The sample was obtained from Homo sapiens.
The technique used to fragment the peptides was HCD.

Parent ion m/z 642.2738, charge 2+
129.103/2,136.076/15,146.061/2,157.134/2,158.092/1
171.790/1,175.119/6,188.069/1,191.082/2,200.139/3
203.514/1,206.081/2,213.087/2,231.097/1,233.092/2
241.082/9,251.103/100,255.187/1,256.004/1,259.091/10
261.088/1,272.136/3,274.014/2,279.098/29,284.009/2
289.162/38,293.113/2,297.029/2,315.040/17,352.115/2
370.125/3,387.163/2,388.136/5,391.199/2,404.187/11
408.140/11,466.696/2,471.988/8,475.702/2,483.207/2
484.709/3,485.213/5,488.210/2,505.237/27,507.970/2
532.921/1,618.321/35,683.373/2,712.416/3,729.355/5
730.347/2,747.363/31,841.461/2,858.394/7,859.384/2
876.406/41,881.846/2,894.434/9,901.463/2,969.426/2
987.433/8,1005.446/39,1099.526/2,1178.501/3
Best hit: DYEEELTDNR
Confidence in the match: 99%
Modifications: none; Calculated monoisotopic mass: 1282.5313 Da; Precursor mass error: +1.3 ppm; Backbone bonds with an ion: 8 of 9; Protein match: Voltage-dependent L-type calcium channel subunit beta-1 (CACNB1, Q02641); Protein positions: 554-563; Protein's organism: Homo sapiens; Precursor neutral mass: 1282.533 Da; Stretches of unproven order: D1-Y2
Ion assignments:
- imm(Y), 136.076
- y_1-NH3, 158.092
- y_1, 175.119
- int EE-CO, 231.097
- int EE-H2O, 241.082
- a_2, 251.103
- int EE, 259.091
- b_2-H2O, 261.088
- y_2-NH3, 272.136
- b_2, 279.098
- y_2, 289.162
- int YE, 293.113
- int EEE-H2O, 370.125
- y_3-NH3, 387.163
- int EEE, 388.136
- y_3, 404.187
- b_3, 408.140
- y_4-NH3, 488.210
- y_4, 505.237
- y_5, 618.321
- y_6-H2O, 729.355
- y_6, 747.363
- y_7-H2O, 858.394
- y_7-NH3, 859.384
- y_7, 876.406
- y_8-H2O, 987.433
- y_8, 1005.446